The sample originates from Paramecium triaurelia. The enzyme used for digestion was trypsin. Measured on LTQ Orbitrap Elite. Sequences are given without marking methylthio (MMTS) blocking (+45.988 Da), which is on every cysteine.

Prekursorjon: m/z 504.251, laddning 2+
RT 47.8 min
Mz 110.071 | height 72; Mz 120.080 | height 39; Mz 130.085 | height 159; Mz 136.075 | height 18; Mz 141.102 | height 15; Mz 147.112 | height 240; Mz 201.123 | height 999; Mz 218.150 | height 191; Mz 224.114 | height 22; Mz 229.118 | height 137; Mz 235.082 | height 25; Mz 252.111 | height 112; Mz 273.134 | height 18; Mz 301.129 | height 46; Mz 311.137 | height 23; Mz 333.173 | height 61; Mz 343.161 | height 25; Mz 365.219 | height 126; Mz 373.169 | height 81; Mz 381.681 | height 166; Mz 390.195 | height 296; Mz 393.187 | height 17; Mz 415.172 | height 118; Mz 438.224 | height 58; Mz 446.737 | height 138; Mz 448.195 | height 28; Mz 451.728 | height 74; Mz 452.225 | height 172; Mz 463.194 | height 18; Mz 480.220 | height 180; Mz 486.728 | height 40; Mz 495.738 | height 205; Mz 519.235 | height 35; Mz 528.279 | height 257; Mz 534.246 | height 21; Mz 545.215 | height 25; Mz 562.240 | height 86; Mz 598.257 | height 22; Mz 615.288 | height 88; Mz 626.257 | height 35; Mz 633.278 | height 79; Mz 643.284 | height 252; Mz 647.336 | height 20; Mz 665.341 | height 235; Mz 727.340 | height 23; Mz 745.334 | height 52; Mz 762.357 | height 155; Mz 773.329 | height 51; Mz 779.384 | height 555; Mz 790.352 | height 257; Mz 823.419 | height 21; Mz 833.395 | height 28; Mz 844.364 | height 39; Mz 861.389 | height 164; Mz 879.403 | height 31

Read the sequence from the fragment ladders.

With a charge of 2+, the precursor at m/z 504.251 amounts to 1006.487 Da as a neutral molecule.

y ladder, read from the C-terminal end, beginning with water plus a proton (19.018):
y1 147.112: +128.094 = K
y2 218.150: +71.038 = A
y3 365.219: +147.069 = F
y4 528.279: +163.060 = Y
y5 665.341: +137.062 = H
y6 779.384: +114.043 = N
Beyond the last y ion, up to the whole peptide (MH+): 228.11 = a gap that could be D + L/I, or E + V, or M + P

With a proton (1.007) as the starting point, the b ladder from the N-terminus reads:
b2 229.118: +228.111 = a gap that could be D + L/I, or E + V, or M + P
b3 343.161: +114.043 = N
b4 480.220: +137.059 = H
b5 643.284: +163.064 = Y
b6 790.352: +147.068 = F
b7 861.389: +71.037 = A
Beyond the last b ion, up to the whole peptide (MH+, less water): 128.10 = K

Combined: <228.111>NHYFAK. These steps give only the mass of each gap.

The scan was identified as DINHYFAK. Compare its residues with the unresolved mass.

- DI: calculated 228.111, observed 228.111
Peptide mass: 1006.487 Da (calculated).

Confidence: high
Peak assignments: 110.071 = imm(H); 120.080 = imm(F); 130.085 = y1-17; 136.075 = imm(Y); 147.112 = y1; 201.123 = a2; 218.150 = y2; 224.114 = int NH-28; 229.118 = b2; 252.111 = int NH; 273.134 = int HY-28; 301.129 = int HY; 311.137 = int YF; 333.173 = y5^2; 343.161 = b3; 365.219 = y3; 381.681 = y6-17^2; 390.195 = y6^2; 415.172 = int NHY; 438.224 = y7-17^2; 446.737 = y7^2; 448.195 = int HYF; 452.225 = a4; 463.194 = b4-17; 480.220 = b4; 495.738 = p-17^2; 519.235 = int HYFA; 528.279 = y4; 562.240 = int NHYF; 615.288 = a5; 626.257 = b5-17; 643.284 = b5; 665.341 = y5; 762.357 = y6-17; 773.329 = b6-17; 779.384 = y6; 790.352 = b6; 833.395 = a7; 844.364 = b7-17; 861.389 = b7